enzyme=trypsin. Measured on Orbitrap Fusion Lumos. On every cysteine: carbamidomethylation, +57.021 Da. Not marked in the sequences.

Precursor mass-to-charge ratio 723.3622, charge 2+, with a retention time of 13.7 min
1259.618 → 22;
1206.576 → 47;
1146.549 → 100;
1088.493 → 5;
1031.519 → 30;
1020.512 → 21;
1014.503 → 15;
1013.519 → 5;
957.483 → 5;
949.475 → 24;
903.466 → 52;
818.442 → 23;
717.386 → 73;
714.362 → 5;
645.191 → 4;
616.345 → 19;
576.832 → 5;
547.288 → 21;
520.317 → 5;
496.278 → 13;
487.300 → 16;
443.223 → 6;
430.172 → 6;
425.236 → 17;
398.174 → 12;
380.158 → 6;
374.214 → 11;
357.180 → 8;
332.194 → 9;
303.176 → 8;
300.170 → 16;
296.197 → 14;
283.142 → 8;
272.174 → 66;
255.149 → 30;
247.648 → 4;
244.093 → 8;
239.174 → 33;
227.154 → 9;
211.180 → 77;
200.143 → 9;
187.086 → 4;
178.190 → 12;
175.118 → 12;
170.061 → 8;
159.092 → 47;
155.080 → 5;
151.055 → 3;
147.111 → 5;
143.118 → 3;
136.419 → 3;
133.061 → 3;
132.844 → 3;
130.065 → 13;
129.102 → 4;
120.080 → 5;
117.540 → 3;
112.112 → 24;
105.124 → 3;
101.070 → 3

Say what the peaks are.
- y1 +R, 175.12
- y2 +Q, 303.18
- y3 +A, 374.21
- y4 +L, 487.30
- y5 +E, 616.35
- y6 +T, 717.39
- y7 +W, 903.47
- y8 +Q, 1031.52
- y9 +D, 1146.55
- b2 +WL, 300.17
- y8-H2O, 1013.52
- y8-NH3, 1014.50
- a2, 272.17
- prec-H2O++, 714.36
- int(DQ), 244.09
- int(DQW), 430.17
- imm. Q, 101.07
- imm. W, 159.09

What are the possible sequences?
{"WLDQWTELAQR": 0.99}